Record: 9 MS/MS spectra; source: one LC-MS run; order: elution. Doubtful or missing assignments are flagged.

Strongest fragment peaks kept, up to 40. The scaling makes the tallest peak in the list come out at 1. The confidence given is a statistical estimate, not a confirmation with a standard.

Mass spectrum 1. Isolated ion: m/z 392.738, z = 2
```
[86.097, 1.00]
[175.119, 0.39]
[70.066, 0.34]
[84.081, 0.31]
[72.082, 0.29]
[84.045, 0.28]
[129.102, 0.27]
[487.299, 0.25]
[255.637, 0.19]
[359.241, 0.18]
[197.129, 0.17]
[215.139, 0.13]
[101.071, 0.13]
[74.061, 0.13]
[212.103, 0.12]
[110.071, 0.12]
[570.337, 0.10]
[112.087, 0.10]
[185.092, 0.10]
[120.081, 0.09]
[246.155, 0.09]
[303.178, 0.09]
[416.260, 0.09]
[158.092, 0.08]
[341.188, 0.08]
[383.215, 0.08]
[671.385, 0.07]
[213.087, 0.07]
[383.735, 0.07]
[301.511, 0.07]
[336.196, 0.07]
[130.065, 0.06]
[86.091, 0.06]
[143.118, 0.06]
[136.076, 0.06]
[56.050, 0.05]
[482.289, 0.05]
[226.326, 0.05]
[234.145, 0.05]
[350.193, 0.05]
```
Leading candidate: LTPAVQR
Chance of being right: 60%
Identified fragments:
```
[86.097, 1.00] "Imm-L/I"
[175.119, 0.39] "y1"
[70.066, 0.34] "Imm-P"
[84.081, 0.31] "none"
[72.082, 0.29] "Imm-V"
[84.045, 0.28] "Imm-Q-NH3"
[129.102, 0.27] "none"
[487.299, 0.25] "none"
[255.637, 0.19] "none"
[359.241, 0.18] "none"
[197.129, 0.17] "b2-H2O"
[215.139, 0.13] "b2"
[101.071, 0.13] "Imm-Q"
[74.061, 0.13] "Imm-T"
[212.103, 0.12] "none"
[110.071, 0.12] "none"
[570.337, 0.10] "y5"
[112.087, 0.10] "Imm-R-NH3"
[185.092, 0.10] "none"
[120.081, 0.09] "none"
[246.155, 0.09] "none"
[303.178, 0.09] "y2"
[416.260, 0.09] "none"
[158.092, 0.08] "y1-NH3"
[341.188, 0.08] "none"
[383.215, 0.08] "none"
[671.385, 0.07] "y6"
[213.087, 0.07] "none"
[383.735, 0.07] "prec-H2O^2"
[301.511, 0.07] "none"
[336.196, 0.07] "y6^2"
[130.065, 0.06] "none"
[86.091, 0.06] "none"
[143.118, 0.06] "none"
[136.076, 0.06] "none"
[56.050, 0.05] "none"
[482.289, 0.05] "none"
[226.326, 0.05] "none"
[234.145, 0.05] "none"
[350.193, 0.05] "none"
```

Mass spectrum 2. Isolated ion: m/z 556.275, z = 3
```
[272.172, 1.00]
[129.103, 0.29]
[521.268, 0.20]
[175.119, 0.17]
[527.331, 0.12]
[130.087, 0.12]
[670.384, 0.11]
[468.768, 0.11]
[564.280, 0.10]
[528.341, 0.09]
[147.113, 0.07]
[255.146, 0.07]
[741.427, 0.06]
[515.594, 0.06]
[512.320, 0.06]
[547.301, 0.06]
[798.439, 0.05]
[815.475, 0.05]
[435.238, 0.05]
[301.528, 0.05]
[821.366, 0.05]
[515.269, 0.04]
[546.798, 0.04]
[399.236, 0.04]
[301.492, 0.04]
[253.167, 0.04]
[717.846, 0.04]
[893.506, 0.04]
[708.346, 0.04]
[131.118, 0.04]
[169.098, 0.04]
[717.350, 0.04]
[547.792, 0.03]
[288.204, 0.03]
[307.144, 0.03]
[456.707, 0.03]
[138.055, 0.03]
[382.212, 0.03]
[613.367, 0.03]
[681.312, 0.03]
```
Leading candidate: not identified

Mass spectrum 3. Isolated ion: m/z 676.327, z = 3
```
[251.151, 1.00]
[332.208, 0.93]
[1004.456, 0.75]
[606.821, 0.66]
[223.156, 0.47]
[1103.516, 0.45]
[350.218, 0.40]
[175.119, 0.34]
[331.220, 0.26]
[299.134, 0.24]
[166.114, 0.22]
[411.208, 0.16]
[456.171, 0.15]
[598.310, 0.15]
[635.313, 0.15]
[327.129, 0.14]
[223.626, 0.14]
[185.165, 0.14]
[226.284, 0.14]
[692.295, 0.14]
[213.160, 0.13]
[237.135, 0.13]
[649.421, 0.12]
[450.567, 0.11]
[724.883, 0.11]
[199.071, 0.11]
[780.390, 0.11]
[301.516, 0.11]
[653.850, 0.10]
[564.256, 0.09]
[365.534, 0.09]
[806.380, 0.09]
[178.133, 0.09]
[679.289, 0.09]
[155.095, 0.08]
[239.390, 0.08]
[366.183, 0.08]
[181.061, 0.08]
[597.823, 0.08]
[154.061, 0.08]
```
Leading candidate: not identified

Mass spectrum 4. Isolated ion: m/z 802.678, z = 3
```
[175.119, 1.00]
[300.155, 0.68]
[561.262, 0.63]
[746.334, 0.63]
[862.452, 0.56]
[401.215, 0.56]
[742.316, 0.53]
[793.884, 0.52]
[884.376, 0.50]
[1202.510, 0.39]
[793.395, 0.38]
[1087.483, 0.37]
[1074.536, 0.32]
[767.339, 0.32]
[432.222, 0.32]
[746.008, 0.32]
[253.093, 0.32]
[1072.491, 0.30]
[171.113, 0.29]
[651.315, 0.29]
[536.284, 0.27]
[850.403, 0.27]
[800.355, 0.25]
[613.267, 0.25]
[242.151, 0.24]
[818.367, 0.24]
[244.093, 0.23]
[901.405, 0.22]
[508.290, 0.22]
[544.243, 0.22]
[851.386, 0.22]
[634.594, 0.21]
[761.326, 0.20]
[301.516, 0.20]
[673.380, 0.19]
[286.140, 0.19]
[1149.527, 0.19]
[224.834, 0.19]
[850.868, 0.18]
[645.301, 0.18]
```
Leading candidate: no reliable match

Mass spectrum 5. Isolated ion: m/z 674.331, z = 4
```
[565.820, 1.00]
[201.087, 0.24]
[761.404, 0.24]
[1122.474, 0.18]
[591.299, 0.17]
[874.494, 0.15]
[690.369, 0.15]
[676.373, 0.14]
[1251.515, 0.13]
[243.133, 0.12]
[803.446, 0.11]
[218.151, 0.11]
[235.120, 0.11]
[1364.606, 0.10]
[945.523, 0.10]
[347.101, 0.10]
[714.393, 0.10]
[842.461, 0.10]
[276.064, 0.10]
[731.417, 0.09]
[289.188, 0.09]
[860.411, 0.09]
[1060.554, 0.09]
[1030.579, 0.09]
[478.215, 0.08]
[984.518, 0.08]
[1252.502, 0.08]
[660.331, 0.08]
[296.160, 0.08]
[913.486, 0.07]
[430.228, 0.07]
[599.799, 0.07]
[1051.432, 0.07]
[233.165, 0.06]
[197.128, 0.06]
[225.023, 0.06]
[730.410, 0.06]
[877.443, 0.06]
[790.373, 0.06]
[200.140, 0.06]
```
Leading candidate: EALEAYREATADEDPRAELFQAAK
Chance of being right: 60%
Identified fragments:
```
[565.820, 1.00] "y10^2"
[201.087, 0.24] "b2"
[761.404, 0.24] "none"
[1122.474, 0.18] "none"
[591.299, 0.17] "none"
[874.494, 0.15] "none"
[690.369, 0.15] "none"
[676.373, 0.14] "none"
[1251.515, 0.13] "none"
[243.133, 0.12] "none"
[803.446, 0.11] "none"
[218.151, 0.11] "y2"
[235.120, 0.11] "none"
[1364.606, 0.10] "none"
[945.523, 0.10] "none"
[347.101, 0.10] "none"
[714.393, 0.10] "internal PRAELF"
[842.461, 0.10] "none"
[276.064, 0.10] "none"
[731.417, 0.09] "none"
[289.188, 0.09] "y3"
[860.411, 0.09] "none"
[1060.554, 0.09] "none"
[1030.579, 0.09] "none"
[478.215, 0.08] "none"
[984.518, 0.08] "none"
[1252.502, 0.08] "none"
[660.331, 0.08] "none"
[296.160, 0.08] "b3-H2O"
[913.486, 0.07] "none"
[430.228, 0.07] "none"
[599.799, 0.07] "none"
[1051.432, 0.07] "none"
[233.165, 0.06] "none"
[197.128, 0.06] "none"
[225.023, 0.06] "none"
[730.410, 0.06] "none"
[877.443, 0.06] "none"
[790.373, 0.06] "none"
[200.140, 0.06] "y2-H2O"
```

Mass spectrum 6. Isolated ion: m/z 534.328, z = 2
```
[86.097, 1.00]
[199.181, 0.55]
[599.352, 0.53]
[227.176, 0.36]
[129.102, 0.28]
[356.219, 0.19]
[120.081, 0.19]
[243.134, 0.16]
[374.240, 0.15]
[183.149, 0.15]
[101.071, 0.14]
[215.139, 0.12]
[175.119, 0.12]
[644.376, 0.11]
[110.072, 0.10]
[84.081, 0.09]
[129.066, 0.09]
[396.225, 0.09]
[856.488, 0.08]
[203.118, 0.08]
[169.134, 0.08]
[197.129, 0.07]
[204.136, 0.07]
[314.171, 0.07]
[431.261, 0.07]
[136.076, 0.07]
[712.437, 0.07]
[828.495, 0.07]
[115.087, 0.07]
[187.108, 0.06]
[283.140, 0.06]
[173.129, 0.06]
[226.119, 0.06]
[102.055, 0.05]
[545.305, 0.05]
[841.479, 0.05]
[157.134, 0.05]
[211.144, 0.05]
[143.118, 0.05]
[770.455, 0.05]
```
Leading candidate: no confident match

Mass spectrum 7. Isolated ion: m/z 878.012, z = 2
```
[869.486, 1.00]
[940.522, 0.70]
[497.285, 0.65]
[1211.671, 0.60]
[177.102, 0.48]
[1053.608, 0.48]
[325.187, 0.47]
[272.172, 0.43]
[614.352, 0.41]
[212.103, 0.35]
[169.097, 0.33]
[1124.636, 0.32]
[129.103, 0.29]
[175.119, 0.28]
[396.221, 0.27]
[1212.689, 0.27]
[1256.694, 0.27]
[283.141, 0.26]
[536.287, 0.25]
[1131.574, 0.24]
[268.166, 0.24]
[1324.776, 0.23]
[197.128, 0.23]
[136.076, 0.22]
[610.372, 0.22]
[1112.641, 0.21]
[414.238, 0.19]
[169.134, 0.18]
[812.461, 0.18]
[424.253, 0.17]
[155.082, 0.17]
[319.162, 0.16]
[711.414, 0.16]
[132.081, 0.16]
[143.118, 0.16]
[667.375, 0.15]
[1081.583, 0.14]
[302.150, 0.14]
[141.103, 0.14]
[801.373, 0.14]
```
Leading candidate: no confident match

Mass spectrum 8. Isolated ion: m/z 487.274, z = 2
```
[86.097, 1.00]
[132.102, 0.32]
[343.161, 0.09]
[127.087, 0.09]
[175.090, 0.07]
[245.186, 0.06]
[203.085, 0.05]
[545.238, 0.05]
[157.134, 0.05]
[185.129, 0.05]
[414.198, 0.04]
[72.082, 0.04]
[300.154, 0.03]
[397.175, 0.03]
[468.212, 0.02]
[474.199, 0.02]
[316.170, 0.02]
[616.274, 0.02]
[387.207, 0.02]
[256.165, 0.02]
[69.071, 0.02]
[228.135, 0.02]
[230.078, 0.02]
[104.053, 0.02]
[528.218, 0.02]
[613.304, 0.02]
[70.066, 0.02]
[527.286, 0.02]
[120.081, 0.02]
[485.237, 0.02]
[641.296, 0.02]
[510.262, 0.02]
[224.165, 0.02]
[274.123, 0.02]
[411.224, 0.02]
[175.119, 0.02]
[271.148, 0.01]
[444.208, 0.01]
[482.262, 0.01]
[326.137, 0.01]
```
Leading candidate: no reliable match

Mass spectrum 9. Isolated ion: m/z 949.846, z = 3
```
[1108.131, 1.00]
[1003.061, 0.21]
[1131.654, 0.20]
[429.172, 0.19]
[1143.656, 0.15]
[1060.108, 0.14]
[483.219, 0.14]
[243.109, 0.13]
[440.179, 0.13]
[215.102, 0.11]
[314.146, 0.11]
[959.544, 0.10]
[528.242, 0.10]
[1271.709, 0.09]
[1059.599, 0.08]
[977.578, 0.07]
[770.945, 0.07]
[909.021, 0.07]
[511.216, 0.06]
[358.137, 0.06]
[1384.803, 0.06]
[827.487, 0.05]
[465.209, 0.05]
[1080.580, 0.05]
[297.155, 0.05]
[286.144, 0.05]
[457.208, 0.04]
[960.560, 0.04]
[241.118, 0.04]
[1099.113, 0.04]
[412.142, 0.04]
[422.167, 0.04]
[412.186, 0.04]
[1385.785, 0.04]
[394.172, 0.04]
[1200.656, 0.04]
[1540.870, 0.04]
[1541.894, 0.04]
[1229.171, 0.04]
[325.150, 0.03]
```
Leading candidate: unassigned

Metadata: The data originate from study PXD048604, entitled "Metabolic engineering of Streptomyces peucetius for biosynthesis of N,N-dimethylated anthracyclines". Sampled organism(s): Streptomyces peucetius subsp. caesius. The protease used was trypsin. Data were collected with HCD fragmentation on Q Exactive HF.